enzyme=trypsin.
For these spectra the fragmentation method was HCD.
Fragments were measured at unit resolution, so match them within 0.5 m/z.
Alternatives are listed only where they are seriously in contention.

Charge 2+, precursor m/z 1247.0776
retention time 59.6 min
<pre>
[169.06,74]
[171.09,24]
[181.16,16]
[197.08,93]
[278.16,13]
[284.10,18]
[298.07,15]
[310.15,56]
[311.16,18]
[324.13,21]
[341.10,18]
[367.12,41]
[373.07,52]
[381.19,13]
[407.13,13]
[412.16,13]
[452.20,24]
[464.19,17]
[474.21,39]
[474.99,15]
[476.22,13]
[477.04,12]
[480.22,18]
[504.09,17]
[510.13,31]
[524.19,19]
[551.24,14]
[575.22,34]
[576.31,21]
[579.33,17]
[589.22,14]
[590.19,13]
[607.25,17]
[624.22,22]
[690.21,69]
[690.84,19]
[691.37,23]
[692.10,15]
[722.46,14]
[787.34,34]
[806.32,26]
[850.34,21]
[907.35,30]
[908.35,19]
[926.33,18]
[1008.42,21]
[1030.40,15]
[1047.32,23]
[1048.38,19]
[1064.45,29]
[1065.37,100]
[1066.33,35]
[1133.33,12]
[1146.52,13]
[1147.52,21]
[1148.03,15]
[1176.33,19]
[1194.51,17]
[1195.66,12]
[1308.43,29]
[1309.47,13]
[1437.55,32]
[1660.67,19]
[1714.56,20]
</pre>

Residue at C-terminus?
Lysine (K).

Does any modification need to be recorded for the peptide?
Yes, modified as follows: carbamidomethylation on C17.

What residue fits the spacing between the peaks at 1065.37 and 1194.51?
The separation is 129.14, consistent with glutamate (E) at residue mass 129.04.

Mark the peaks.
y3 +PEK: 373.07
y4 +T: 474.21
y5 +D: 589.22
y6 +T: 690.21
y7 +C(cam): 850.34
y8 +G: 907.35
y9 +T: 1008.42
y10 +G: 1065.37
y11 +E: 1194.51
y12 +N: 1308.43
y13 +E: 1437.55
y15 +NY: 1714.56
y19²⁺: 1064.45
b2 +GL: 171.09
b4 +VP: 367.12
b6 +VL: 579.33
y10-H2O: 1047.32
y8+i: 908.35
y10+i: 1066.33
y11+i: 1195.66
y12+i: 1309.47

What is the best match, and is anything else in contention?
1) GLVPVLAENYENEGTGC(cam)TDTPEK	98%

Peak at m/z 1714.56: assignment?
The peak at m/z 1714.56 is y15: the last 15 residues (NYENEGTGCTDTPEK), charge 1+.